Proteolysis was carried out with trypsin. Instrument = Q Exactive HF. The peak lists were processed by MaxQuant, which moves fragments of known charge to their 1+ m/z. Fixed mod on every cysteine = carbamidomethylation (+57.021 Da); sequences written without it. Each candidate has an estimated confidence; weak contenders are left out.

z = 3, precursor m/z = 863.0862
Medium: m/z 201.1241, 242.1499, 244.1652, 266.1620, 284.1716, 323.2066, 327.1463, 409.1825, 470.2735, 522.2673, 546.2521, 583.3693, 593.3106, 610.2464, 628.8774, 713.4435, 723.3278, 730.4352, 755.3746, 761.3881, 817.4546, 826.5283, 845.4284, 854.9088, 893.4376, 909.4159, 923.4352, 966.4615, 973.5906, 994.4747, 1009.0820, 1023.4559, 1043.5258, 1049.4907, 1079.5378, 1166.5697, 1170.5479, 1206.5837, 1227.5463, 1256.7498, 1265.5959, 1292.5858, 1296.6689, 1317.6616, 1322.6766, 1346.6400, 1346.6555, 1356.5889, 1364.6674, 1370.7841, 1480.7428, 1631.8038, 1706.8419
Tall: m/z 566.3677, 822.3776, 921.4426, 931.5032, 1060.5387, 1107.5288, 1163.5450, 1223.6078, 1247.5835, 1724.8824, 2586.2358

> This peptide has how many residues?
The peptide has 24 residues.

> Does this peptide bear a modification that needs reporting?
No modifications to list.

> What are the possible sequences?
- VGDHIAGGDVWGTVYENSFISVHK [probable]

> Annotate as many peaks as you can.
284.17 -> y2+, 470.27 -> y4+, 730.44 -> y6+, 817.45 -> y7+, 931.50 -> y8+, 1060.54 -> y9+, 1223.61 -> y10+, 1322.68 -> y11+, 1480.74 -> y13+, 409.18 -> b4+, 522.27 -> b5+, 593.31 -> b6+, 822.38 -> b9+, 921.44 -> b10+, 1107.53 -> b11+, 1265.60 -> b13+, 1364.67 -> b14+, 266.16 -> y2-H2O+, 1043.53 -> y9-NH3+, 1206.58 -> y10-NH3+, 1247.58 -> b13-H2O+, 1346.66 -> b14-H2O+, 201.12 -> internal TV, 242.15 -> internal IAG